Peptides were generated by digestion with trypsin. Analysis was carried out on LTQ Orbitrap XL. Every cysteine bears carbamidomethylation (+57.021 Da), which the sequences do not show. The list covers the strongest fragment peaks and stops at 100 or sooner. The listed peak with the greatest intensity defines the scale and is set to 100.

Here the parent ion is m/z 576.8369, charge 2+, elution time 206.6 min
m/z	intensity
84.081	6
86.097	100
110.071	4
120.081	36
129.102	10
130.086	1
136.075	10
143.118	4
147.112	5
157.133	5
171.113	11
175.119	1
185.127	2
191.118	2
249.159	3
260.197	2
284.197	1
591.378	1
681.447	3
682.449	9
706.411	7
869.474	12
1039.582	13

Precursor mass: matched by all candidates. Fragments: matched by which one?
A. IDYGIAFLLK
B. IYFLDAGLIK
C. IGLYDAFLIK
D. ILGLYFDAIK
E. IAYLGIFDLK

C = IGLYDAFLIK.

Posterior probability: 99%
Ions assigned:
m/z 84.081: immonium K-NH3
m/z 86.097: immonium L/I
m/z 120.081: immonium F
m/z 129.102: y1-H2O
m/z 130.086: y1-NH3
m/z 136.075: immonium Y
m/z 143.118: a2
m/z 147.112: y1
m/z 171.113: b2
m/z 260.197: y2
m/z 284.197: b3
m/z 706.411: y6
m/z 869.474: y7
m/z 1039.582: y9